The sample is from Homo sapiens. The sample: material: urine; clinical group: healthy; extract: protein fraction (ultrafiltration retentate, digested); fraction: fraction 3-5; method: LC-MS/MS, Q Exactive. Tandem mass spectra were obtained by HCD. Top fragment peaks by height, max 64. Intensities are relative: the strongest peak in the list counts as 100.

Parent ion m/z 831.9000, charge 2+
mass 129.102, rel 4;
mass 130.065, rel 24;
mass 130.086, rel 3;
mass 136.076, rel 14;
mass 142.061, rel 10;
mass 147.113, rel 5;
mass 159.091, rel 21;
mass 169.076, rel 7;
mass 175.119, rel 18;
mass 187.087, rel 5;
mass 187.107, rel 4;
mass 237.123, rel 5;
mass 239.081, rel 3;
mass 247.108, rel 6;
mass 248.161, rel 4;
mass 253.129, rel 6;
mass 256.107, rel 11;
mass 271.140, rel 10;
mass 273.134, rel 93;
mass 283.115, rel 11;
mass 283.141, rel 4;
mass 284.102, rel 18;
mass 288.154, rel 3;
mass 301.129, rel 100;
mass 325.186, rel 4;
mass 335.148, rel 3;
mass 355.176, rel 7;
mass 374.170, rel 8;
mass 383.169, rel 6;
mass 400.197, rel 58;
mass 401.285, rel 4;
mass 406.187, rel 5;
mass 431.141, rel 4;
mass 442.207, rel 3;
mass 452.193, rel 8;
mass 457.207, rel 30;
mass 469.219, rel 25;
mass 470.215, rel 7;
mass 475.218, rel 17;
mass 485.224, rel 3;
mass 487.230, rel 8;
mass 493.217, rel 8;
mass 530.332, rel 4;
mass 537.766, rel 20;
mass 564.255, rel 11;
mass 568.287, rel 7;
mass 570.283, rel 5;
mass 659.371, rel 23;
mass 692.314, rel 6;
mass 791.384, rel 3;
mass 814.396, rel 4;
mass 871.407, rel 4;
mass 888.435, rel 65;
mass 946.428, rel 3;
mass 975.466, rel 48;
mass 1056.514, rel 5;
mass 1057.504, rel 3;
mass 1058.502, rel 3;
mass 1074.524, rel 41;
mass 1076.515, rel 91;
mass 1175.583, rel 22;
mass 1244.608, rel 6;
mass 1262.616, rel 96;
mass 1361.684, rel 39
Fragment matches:
mz,ion
159.091,W immonium
175.119,y1
187.107,int(VS)
273.134,a2
284.102,b2-NH3
288.154,int(SVT)
301.129,b2
325.186,int(PVQ)
335.148,y2
383.169,b3-NH3
400.197,b3
406.187,y3
469.219,b4-H2O
487.230,b4
493.217,y4
564.255,y5
568.287,b5-H2O
692.314,y6
791.384,y7
871.407,y8-NH3
888.435,y8
975.466,y9
1058.502,y10-H2O
1076.515,y10
1175.583,y11
1244.608,y12-H2O
1262.616,y12
1361.684,y13
Assignment: NWVSVTSPVQASAC(cam)R as its M+1 isotope
Estimated confidence: 90%
Modifications: carbamidomethylation on C14
Chemical formula: C70H112N22O23S
Intensity explained: 70%
Cleavages seen: 13 of 14
From protein: Pancreatic secretory granule membrane major glycoprotein GP2 (GP2, P55259)